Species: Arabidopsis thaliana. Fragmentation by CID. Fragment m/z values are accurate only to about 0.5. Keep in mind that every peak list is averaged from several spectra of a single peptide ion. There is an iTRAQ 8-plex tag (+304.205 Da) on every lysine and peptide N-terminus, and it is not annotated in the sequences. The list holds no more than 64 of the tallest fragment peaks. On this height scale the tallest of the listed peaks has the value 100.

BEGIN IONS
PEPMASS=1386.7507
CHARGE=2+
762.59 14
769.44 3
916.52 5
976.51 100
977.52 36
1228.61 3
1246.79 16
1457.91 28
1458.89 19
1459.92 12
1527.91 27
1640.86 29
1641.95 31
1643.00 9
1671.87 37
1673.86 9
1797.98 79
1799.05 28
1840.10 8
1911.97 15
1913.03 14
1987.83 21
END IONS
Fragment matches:
1527.91: y14+
1640.86: y15+ +L
1911.97: y18+ +DGV
762.59: b4+
976.51: b6+ +VD
1457.91: b11+
1671.87: b13+ +VD
769.44: y7-NH3+
1228.61: b9-NH3+
1840.10: b15-H2O+
977.52: b6+ isotope
1458.89: b11+ isotope
1641.95: y15+ isotope
1913.03: y18+ isotope
Top hit: VLNMVDGVLLVVDSVEGPMPQTR
Posterior probability: 90%
Modified residues: only the fixed ones
Monoisotopic mass: 2771.4868 Da
Bond coverage: 7 of 22
Source protein: Putative elongation factor TypA-like SVR3, chloroplastic (SVR3, F4K410)
Residues: 165-187